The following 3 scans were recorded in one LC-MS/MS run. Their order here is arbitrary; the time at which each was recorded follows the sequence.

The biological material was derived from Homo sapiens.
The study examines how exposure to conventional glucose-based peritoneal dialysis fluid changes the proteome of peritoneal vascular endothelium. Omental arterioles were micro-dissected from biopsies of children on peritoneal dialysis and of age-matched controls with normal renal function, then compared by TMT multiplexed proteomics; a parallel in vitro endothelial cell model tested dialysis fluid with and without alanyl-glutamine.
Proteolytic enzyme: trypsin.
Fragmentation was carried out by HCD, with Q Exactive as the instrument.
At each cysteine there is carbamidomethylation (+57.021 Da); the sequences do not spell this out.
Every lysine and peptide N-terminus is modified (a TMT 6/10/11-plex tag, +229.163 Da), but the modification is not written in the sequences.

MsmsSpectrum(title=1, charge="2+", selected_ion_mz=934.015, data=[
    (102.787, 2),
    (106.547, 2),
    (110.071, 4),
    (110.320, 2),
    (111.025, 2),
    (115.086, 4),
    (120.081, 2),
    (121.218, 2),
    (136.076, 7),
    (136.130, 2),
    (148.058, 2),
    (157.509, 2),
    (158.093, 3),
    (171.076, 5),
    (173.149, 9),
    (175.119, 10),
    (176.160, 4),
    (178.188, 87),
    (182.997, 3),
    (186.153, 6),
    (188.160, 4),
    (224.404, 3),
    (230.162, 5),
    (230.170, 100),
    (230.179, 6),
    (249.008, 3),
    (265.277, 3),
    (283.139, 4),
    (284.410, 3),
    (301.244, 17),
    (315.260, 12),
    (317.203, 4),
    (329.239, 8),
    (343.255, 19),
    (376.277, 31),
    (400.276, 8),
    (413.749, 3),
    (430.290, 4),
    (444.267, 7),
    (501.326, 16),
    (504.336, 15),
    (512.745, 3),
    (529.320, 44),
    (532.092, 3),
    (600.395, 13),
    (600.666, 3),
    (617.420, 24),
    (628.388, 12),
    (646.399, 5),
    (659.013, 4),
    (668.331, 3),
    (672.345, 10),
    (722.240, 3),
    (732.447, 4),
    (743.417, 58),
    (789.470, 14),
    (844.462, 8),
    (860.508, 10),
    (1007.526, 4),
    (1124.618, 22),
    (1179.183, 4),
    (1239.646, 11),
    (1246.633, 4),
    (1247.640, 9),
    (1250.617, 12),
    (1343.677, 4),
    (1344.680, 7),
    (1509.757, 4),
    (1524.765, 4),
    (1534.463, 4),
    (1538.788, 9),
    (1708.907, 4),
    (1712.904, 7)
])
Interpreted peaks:
| m/z | ion |
|---|---|
| 136.076 | imm(Y) |
| 230.170 | whole tag |
| 315.260 | a1 |
| 343.255 | b1 |
| 376.277 | y1 |
| 400.276 | b2 |
| 501.326 | a3 |
| 504.336 | y2 |
| 529.320 | b3 |
| 600.395 | y3-NH3 |
| 617.420 | y3 |
| 628.388 | b4 |
| 732.447 | y4 |
| 743.417 | b5 |
| 789.470 | y5 |
| 844.462 | b6 |
| 860.508 | y6 |
| 1007.526 | b7 |
| 1124.618 | y8 |
| 1239.646 | y9 |
| 1250.617 | b10 |
Potential peptides:
1) LGEVN[Deamidated]TYAGDLQK 0.99
RT (min): 75.0

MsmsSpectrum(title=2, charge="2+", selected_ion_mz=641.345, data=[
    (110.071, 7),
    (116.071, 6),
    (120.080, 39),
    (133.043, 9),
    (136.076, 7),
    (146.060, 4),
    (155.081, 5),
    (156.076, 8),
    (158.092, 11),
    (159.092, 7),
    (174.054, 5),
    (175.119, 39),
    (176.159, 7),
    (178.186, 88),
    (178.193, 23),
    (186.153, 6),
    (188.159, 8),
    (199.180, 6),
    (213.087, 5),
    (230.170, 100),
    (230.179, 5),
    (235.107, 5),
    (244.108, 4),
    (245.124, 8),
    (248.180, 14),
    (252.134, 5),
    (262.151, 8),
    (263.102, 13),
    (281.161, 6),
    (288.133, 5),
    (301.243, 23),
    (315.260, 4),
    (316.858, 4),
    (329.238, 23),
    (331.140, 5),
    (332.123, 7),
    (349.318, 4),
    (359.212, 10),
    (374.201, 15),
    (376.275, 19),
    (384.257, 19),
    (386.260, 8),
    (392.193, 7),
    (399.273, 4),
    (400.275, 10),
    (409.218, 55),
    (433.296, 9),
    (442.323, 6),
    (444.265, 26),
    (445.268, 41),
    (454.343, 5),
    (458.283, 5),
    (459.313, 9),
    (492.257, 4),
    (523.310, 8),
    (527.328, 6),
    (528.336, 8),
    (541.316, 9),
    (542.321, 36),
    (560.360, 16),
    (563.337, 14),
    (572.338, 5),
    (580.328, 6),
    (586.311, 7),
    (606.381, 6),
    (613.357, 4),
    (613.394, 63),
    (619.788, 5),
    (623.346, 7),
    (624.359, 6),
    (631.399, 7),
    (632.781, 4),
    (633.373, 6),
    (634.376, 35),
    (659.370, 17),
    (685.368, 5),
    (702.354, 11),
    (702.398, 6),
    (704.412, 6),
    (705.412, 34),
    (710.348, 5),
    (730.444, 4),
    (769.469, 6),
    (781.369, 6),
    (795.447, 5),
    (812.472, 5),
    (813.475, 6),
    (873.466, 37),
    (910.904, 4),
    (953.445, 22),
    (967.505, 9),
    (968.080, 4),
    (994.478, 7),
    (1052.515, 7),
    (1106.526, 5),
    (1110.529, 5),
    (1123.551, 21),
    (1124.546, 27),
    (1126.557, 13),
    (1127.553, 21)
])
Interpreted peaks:
| m/z | ion |
|---|---|
| 120.080 | imm(F) |
| 158.092 | y1-NH3 |
| 159.092 | imm(W) |
| 175.119 | y1 |
| 230.170 | whole tag |
| 245.124 | y2-NH3 |
| 262.151 | y2 |
| 301.243 | a1 |
| 329.238 | b1 |
| 331.140 | GWS internal |
| 386.260 | b2 |
| 392.193 | y3-NH3 |
| 409.218 | y3 |
| 572.338 | b3 |
| 659.370 | b4 |
| 710.348 | y6 |
| 873.466 | b6 |
| 953.445 | y8 |
Potential peptides:
1) VGWSVDFSR 0.99
RT (min): 83.9

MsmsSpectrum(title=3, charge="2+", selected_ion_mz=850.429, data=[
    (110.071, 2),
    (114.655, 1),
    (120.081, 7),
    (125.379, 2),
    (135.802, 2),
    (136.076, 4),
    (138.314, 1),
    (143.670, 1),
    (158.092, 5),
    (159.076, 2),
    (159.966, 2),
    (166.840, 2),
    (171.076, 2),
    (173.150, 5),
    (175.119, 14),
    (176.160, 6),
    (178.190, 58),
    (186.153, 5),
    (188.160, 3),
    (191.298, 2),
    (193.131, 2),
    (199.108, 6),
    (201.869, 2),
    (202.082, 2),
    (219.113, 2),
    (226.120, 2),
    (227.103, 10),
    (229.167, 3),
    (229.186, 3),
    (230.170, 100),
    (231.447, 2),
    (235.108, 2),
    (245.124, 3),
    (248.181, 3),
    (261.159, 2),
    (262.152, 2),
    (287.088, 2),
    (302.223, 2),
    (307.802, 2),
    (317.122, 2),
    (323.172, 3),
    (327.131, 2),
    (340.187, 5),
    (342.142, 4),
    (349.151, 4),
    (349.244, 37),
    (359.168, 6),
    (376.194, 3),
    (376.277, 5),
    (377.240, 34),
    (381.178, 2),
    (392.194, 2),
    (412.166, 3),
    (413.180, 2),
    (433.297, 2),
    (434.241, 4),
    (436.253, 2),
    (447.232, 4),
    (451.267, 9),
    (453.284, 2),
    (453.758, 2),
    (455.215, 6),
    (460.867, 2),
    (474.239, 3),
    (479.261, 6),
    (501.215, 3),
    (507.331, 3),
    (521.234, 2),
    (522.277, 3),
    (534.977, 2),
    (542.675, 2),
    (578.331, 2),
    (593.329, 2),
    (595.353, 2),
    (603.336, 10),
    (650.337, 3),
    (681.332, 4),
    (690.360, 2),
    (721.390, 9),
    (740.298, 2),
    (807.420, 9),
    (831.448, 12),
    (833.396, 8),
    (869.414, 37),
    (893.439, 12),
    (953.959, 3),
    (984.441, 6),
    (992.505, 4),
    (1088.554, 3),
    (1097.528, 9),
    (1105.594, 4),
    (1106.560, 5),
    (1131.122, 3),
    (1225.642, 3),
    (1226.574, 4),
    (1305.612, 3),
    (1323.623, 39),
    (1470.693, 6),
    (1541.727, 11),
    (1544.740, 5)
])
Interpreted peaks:
| m/z | ion |
|---|---|
| 120.081 | imm(F) |
| 158.092 | y1-NH3 |
| 175.119 | y1 |
| 230.170 | whole tag |
| 245.124 | y2-NH3 |
| 262.152 | y2 |
| 340.187 | PQ[Deamidated]L internal |
| 349.244 | a1 |
| 359.168 | y3-NH3 |
| 376.194 | y3 |
| 377.240 | b1 |
| 447.232 | y4 |
| 455.215 | PQ[Deamidated]LD internal |
| 603.336 | b3 |
| 681.332 | y6 |
| 831.448 | b5 |
| 869.414 | y8 |
| 984.441 | y9 |
| 1088.554 | b8-H2O |
| 1097.528 | y10 |
| 1106.560 | b8 |
| 1226.574 | y11 |
| 1305.612 | y12-H2O |
| 1323.623 | y12 |
Potential peptides:
1) FPQ[Deamidated]LDSTSFANSR 0.99
RT (min): 84.9